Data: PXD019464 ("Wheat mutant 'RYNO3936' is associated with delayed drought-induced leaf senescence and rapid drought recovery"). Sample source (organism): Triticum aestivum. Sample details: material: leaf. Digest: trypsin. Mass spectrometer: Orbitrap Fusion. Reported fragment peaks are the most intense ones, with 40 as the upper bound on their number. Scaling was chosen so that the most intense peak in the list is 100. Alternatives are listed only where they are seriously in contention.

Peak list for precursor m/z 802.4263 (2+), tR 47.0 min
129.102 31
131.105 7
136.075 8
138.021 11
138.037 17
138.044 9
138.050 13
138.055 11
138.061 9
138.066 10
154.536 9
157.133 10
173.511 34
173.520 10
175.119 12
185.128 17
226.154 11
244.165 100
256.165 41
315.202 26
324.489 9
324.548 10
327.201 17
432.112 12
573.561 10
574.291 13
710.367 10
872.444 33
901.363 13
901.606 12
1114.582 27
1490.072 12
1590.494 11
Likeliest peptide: AIAAYNKGESAAAAAPK (near certain, 99%)
Elemental formula: C70H114N20O23; Precursor mass error: +0.9 ppm; Intensity explained: 59%; Cleavages seen: 8 of 16; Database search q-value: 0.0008; Measured neutral mass: 1602.838 Da
Fragment annotation:
244.165	y2
256.165	b3
872.444	y10
129.102	y1-H2O
1114.582	y12
315.202	y3
185.128	b2
327.201	b4
574.291	b12++
226.154	y2-H2O
710.367	y15++
157.133	a2
136.075	immonium Y